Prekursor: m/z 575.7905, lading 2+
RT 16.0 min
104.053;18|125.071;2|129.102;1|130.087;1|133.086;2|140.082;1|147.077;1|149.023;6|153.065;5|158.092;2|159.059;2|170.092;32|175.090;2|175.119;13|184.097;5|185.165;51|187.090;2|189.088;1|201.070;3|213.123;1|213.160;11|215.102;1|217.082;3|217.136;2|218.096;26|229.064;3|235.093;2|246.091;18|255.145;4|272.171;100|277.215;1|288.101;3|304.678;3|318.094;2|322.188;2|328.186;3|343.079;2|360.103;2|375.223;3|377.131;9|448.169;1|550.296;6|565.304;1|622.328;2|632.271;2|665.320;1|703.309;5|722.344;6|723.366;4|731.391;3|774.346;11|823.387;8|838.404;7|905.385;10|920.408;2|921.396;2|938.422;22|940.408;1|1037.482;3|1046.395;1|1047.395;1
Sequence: LVDTGDK[Succinyl]FR, almost certain, 99%
Precursor mass error: -0.1 ppm | Matched intensity: 29% | Bonds covered: 8 of 8 | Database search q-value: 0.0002
Ion assignments: 158.092 is y1-17; 175.119 is y1; 185.165 is a2; 213.160 is b2; 322.188 is y2; 328.186 is b3; 550.296 is y3; 665.320 is y4; 722.344 is y5; 823.387 is y6; 920.408 is y7-18; 921.396 is y7-17; 938.422 is y7; 1037.482 is y8

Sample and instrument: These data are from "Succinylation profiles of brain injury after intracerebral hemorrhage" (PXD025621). The sample material stems from Mus musculus. The study asks how lysine succinylation of brain proteins changes after intracerebral hemorrhage in mice. Hemorrhage was induced by collagenase injection into the left striatum, with saline-injected sham controls. Brain tissue was taken 3 days later for label-free quantitative succinylproteomics, with three biological replicates per group. Sample details: strain: C57BL/6; material: brain tissue; treatment: sham (saline injection); time: 3 days after surgery; extract: succinyllysine-enriched peptides. Protein digestion was performed with trypsin. Setup: Q Exactive HF, HCD.